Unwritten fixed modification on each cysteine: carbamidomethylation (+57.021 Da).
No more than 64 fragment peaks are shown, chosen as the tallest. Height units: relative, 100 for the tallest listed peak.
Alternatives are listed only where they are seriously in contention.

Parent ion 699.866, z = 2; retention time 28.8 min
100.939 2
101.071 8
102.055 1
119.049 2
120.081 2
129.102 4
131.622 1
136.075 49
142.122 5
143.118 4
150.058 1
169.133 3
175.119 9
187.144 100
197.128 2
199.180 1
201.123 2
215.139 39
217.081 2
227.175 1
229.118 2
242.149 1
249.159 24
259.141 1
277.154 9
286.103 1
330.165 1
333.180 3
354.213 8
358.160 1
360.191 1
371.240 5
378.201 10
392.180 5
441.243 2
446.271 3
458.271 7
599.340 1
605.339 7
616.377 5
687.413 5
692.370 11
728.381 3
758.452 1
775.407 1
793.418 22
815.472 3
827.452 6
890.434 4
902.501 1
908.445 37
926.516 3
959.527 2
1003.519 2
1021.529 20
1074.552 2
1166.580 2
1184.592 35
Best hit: TIYLDTSFSPVR, high, 99%
Mods: none
Bond coverage: 9 of 11
Protein match: DNA-directed RNA polymerase subunit alpha (COPRO5265_0985, B5Y960)
Protein positions: 168-179
Taxon: Coprothermobacter proteolyticus
Precursor neutral mass: 1397.717 Da
Residues the ladder does not order: T1-I2, P10-V11
Interpreted peaks: 175.119 y1, 371.240 y3, 458.271 y4, 605.339 y5, 692.370 y6, 793.418 y7, 908.445 y8, 1021.529 y9, 1184.592 y10, 215.139 b2, 378.201 b3, 354.213 y3-NH3, 441.243 y4-NH3, 775.407 y7-H2O, 890.434 y8-H2O, 1003.519 y9-H2O, 1166.580 y10-H2O, 197.128 b2-H2O, 360.191 b3-H2O, 187.144 a2, 201.123 int LD-CO, 217.081 int DT, 229.118 int LD, 249.159 int IY-CO, 277.154 int IY, 330.165 int LDT, 392.180 int YLD, 120.081 imm. F, 136.075 imm. Y

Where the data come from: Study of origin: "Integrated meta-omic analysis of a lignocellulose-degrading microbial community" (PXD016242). The protease used was trypsin. These are HCD spectra acquired on Q Exactive.